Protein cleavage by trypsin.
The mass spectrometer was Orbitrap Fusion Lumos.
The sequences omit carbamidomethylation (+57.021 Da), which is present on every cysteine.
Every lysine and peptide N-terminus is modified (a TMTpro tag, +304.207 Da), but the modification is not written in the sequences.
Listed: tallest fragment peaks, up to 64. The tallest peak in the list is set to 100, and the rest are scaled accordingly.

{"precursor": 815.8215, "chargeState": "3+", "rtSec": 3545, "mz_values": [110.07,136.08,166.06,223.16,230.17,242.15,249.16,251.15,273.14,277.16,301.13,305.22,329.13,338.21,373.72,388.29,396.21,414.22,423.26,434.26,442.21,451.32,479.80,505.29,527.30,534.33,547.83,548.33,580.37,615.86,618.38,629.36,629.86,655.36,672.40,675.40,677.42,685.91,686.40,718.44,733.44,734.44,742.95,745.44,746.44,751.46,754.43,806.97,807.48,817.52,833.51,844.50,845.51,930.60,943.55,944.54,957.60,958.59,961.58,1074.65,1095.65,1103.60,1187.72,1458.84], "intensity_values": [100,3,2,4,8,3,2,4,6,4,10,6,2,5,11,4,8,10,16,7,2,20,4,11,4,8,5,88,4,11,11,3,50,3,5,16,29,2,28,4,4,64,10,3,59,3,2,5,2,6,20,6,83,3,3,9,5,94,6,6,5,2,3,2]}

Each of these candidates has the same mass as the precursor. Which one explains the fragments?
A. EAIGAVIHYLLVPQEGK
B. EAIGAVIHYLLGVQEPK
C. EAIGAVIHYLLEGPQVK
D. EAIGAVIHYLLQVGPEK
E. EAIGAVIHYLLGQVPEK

Choose D, EAIGAVIHYLLQVGPEK. How many b and y ions does each candidate match? 16 for A, 17 for B, 16 for C, 20 for D and 18 for E.

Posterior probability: 99%
Fragment annotation:
ion	m/z
Imm-H	110.07
Imm-Y	136.08
int. IH-CO	223.16
int. LQ	242.15
int. YL-CO	249.16
int. IH	251.15
int. HY-CO	273.14
int. YL	277.16
int. HY	301.13
whole tag	305.22
int. IHY	414.22
b1	434.26
y1	451.32
b2	505.29
int. IHYL	527.30
b8^2	548.33
y2	580.37
b3	618.38
b9^2	629.86
b4	675.40
y3	677.42
b10^2	686.40
a5	718.44
y4	734.44
b11^2	742.95
b5	746.44
b12^2	806.97
a6	817.52
y5	833.51
b6	845.51
a7	930.60
y6-H2O	943.55
y6-NH3	944.54
b7	958.59
y6	961.58
y7	1074.65
b8	1095.65